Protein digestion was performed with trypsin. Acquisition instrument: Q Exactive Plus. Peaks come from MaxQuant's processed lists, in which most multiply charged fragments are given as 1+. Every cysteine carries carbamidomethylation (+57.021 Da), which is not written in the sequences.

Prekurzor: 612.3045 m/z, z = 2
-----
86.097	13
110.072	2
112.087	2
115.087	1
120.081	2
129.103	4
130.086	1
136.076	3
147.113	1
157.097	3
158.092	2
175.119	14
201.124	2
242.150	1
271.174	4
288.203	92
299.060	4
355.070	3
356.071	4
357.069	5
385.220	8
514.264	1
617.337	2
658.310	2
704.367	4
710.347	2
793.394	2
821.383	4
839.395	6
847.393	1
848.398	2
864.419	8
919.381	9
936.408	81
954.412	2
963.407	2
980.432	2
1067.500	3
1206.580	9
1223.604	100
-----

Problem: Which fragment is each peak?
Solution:
ion	m/z
L/I immonium	86.097
R-NH3 immonium	112.087
Y immonium	136.076
y1-NH3	158.092
y1	175.119
y2-NH3	271.174
y2	288.203
b3	385.220
b4	514.264
b6	658.310
y6	710.347
b7	821.383
y7	839.395
b8-NH3	919.381
b8	936.408
y8	954.412
y9	1067.500
parent	1223.604

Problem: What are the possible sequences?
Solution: {"RIDESGYDIR": "99%"}

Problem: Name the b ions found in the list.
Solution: b3, b4, b6, b7 and b8.

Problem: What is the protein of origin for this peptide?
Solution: Ribulose-phosphate 3-epimerase (rpe, A0ABD0BL66), residues 164 to 173.

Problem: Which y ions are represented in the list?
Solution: y1, y2, y6, y7, y8 and y9.

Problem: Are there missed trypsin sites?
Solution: 1; cleavage was missed after R1.